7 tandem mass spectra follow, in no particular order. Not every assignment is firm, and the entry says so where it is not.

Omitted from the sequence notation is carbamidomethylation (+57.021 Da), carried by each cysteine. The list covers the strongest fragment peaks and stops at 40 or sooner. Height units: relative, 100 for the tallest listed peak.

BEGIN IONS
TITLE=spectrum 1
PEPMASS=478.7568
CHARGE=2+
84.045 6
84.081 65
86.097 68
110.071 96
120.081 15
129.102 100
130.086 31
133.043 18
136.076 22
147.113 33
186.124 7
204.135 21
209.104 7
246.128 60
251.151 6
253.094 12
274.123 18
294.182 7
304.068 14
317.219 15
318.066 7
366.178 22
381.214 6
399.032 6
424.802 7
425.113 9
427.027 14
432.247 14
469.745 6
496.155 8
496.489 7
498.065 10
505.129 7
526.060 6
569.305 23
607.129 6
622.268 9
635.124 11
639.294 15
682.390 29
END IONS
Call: CLLHDIGK selected as M+1 (99%)
Neutral mass: 955.499 Da (M+1 peak)
Fragment matches: 84.08 immonium K-NH3, 86.10 immonium L/I, 110.07 immonium H, 129.10 y1-H2O, 130.09 y1-NH3, 133.04 a1, 147.11 y1, 186.12 y2-H2O, 204.14 y2, 246.13 a2, 251.15 LH internal, 253.09 HD internal, 274.12 b2, 317.22 y3, 366.18 LHD internal, 432.25 y4, 469.75 parent-NH3(2+), 569.31 y5, 639.29 b5, 682.39 y6

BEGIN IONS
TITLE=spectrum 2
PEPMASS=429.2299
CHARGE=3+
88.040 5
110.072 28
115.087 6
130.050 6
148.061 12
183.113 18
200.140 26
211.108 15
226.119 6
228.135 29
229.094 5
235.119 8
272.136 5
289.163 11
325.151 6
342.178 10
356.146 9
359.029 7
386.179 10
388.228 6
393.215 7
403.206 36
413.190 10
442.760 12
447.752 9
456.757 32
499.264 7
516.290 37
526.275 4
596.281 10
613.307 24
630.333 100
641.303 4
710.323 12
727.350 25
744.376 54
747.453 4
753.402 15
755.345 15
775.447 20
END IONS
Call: AIKN[Deamidated]NLNINRN selected as M+1 (35%) or AIKN[Deamidated]N[Deamidated]LNINRN (25%) or AIKNN[Deamidated]LNINRN selected as M+1 (25%)
Neutral mass: 1284.668 Da (M+1 peak)
Fragment matches for the leading candidate: 272.14 y2-NH3, 289.16 y2, 342.18 NLN internal, 386.18 y3-NH3, 403.21 y3, 499.26 y4-NH3, 516.29 y4, 613.31 y5-NH3, 630.33 y5

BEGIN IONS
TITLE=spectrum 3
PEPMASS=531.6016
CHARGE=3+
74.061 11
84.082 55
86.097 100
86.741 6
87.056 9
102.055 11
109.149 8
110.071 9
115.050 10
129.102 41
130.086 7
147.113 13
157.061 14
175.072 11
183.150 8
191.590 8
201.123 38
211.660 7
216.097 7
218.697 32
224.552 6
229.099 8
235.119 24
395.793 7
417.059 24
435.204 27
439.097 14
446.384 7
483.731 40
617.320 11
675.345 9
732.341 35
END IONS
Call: none found
Neutral mass: 1591.783 Da

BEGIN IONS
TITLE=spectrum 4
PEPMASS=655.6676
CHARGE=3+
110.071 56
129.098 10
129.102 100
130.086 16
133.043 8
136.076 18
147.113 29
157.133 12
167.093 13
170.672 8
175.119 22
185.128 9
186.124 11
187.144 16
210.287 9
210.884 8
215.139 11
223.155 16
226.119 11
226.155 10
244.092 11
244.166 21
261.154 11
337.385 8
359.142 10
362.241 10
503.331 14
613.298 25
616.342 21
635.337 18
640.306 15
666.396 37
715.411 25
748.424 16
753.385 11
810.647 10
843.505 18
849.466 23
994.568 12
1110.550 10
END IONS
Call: unknown
Neutral mass: 1963.981 Da

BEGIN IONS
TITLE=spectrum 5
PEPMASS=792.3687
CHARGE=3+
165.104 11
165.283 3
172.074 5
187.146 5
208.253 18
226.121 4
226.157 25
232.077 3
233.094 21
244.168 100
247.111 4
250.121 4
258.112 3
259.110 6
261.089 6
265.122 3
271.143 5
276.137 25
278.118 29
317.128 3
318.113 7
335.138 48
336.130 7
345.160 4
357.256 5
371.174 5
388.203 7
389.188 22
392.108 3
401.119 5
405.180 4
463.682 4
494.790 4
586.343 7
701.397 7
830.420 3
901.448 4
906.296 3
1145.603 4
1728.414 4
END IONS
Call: no reliable match
Neutral mass: 2374.084 Da

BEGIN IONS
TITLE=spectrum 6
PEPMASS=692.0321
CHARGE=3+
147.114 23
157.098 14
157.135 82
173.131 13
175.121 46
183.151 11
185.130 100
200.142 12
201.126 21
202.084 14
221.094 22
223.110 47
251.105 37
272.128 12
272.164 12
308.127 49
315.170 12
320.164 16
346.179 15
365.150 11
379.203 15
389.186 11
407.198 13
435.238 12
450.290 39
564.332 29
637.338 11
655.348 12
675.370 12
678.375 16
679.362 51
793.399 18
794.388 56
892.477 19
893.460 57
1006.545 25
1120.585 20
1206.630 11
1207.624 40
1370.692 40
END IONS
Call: LALSYGVYSNLVDN[Deamidated]NFKR (75%) or LALSYGVYSNLVDNN[Deamidated]FKR (20%)
Neutral mass: 2073.074 Da
Fragment matches for the leading candidate: 157.10 GV internal, 157.14 a2, 173.13 LS-CO internal, 175.12 y1, 185.13 b2, 201.13 LS internal, 202.08 SN internal, 221.09 YG internal, 223.11 SY-CO internal, 251.11 SY internal, 272.16 ALS internal, 308.13 SYG internal, 315.17 SNL internal, 320.16 YGV internal, 365.15 YSN internal, 389.19 y6-NH3(2+), 407.20 SYGV internal, 450.29 y3, 564.33 y4, 679.36 y5, 794.39 y6, 893.46 y7, 1006.55 y8, 1120.59 y9, 1207.62 y10, 1370.69 y11

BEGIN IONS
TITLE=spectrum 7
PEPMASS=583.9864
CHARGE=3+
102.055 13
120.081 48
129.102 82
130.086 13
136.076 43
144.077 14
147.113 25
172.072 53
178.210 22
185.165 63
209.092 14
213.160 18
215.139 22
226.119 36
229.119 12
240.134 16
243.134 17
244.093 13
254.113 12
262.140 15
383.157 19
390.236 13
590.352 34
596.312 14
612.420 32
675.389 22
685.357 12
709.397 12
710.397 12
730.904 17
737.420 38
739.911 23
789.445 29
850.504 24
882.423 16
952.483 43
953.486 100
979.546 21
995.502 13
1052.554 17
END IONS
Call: [Acetyl]-QVELEKELFSLKDK selected as M+2 (50%) or [Acetyl]-Q[Deamidated]VELEKELFSLKDK selected as M+1 (40%)
Neutral mass: 1748.937 Da (M+2 peak)
Fragment matches for the leading candidate: 102.06 immonium E, 120.08 immonium F, 129.10 y1-H2O, 130.09 y1-NH3, 147.11 y1, 262.14 y2, 390.24 y3, 590.35 y5, 675.39 y11(2+), 730.90 y12-H2O(2+), 737.42 y6, 739.91 y12(2+), 789.45 y13(2+), 850.50 y7, 979.55 y8

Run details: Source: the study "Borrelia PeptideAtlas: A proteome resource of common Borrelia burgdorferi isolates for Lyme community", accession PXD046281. Sample organism: Borreliella burgdorferi. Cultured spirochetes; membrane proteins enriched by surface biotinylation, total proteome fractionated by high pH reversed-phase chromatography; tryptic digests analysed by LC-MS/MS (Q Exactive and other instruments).